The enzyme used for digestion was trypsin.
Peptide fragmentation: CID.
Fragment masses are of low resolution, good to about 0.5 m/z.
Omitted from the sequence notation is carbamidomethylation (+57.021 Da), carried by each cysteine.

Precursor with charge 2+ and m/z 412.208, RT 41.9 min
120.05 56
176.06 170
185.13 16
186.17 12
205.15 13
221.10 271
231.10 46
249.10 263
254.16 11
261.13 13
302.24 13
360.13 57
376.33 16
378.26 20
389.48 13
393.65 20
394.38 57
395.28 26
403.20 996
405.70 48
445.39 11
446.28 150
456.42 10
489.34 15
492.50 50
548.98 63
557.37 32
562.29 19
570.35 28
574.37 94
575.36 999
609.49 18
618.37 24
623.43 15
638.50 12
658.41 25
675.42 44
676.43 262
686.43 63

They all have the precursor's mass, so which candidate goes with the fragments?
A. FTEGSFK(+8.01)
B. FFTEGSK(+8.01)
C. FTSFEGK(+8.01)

(A)
Counting the matched b and y ions gives 7 for A, 1 for B and 3 for C.

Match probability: 0.99
Interpreted peaks:
- y2, 302.24
- y4, 446.28
- y5, 575.36
- y6, 676.43
- b2, 249.10
- y5-H2O, 557.37
- y6-H2O, 658.41
- b2-H2O, 231.10
- b3-H2O, 360.13
- a2, 221.10
- p-H2O 2+, 403.20